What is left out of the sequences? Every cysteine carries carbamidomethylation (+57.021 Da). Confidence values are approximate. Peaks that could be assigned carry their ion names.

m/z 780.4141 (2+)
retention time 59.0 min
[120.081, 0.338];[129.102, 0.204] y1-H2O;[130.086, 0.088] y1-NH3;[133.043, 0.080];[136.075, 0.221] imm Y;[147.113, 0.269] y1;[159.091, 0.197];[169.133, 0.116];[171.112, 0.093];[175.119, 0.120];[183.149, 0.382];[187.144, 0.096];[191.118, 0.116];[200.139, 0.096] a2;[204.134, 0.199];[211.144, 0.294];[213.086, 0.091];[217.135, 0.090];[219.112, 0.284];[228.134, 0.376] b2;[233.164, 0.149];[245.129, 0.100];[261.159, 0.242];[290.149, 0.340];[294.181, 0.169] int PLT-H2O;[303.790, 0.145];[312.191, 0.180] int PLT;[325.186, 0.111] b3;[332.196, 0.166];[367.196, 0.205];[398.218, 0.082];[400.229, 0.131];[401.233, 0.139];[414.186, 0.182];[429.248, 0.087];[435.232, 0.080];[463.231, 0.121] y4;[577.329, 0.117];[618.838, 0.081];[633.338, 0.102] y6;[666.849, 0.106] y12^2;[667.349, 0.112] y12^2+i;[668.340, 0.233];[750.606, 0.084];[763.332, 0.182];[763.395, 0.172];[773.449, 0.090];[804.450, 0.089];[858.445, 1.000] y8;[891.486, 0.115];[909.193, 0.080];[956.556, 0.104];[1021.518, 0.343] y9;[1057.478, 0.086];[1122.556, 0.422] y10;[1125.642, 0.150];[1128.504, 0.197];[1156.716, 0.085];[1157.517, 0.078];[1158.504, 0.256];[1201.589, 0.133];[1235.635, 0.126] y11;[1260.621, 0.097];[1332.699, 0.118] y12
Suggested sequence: LNPLTYPQGLNMAK (almost certain, 99%)
Calculated monoisotopic mass: 1558.8177 Da
Precursor error: -2.6 ppm
Protein match: Ras-related C3 botulinum toxin substrate 1 (LOC116303415, A0A6P8IPL5)
Residues the ladder does not order: L1-N2, P7-Q8, G9-L10, N11-A13

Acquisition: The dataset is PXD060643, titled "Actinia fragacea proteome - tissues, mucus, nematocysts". Species sampled: Actinia fragacea. Conditions of this sample: material: nematocysts; extract: SDT buffer protein extract, trypsin digest. Proteins were subjected to digestion with trypsin. The instrument used was Q Exactive HF.